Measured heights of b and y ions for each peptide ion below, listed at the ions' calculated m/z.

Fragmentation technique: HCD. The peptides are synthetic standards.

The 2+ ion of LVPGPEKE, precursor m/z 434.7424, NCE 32
[148.060,900] <y1>
[213.160,1700] <b2>
[251.629,200] <y4^2+>
[276.155,1300] <y2>
[328.666,9999] <y6^2+>
[405.198,200] <y3>
[502.251,2500] <y4>
[559.272,4099] <y5>
[656.325,8398] <y6>

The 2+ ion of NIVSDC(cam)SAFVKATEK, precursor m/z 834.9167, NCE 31
[147.113,900] <y1>
[228.134,9999] <b2>
[276.155,300] <y2>
[327.203,6201] <b3>
[377.203,800] <y3>
[414.235,200] <b4>
[448.240,1200] <y4>
[529.262,200] <b5>
[570.790,300] <y10^2+>
[576.335,1999] <y5>
[628.303,300] <y11^2+>
[671.819,2800] <y12^2+>
[675.404,800] <y6>
[721.353,7299] <y13^2+>
[777.895,700] <y14^2+>
[822.472,1100] <y7>
[893.509,600] <y8>
[980.541,1400] <y9>
[1140.572,1899] <y10>
[1255.599,1800] <y11>
[1342.631,7001] <y12>
[1441.699,3200] <y13>

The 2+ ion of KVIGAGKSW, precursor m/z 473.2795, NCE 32
[205.097,2971] <y1>
[228.171,2432] <b2>
[292.129,3512] <y2>
[341.255,1891] <b3>
[371.235,270] <b8^2+>
[420.224,1621] <y3>
[469.313,540] <b5>
[477.246,2162] <y4>
[526.335,1350] <b6>
[548.283,1621] <y5>
[605.304,7024] <y6>
[654.430,1621] <b7>
[718.388,9999] <y7>
[741.462,540] <b8>
[817.457,2432] <y8>

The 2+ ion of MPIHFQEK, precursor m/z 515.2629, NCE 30
[147.113,1000] <y1>
[229.101,1000] <b2>
[276.155,500] <y2>
[342.185,1600] <b3>
[344.674,1999] <y5^2+>
[401.216,1300] <y6^2+>
[404.214,700] <y3>
[449.743,9999] <y7^2+>
[479.243,500] <b4>
[551.282,2900] <y4>
[626.312,300] <b5>
[688.341,6201] <y5>
[754.370,600] <b6>
[801.425,3200] <y6>
[883.413,700] <b7>
[898.478,5297] <y7>

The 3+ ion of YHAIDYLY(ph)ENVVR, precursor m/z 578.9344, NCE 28
[175.119,2600] <y1>
[243.129,400] <b4^2+>
[274.187,1700] <y2>
[301.130,1000] <b2>
[372.167,600] <b3>
[373.256,700] <y3>
[486.731,1300] <y7^2+>
[487.299,2600] <y4>
[568.263,400] <y8^2+>
[600.278,2600] <b5>
[616.341,4399] <y5>
[763.341,7201] <b6>
[859.371,9999] <y6>
[876.425,3501] <b7>
[972.455,400] <y7>
[1119.455,600] <b8>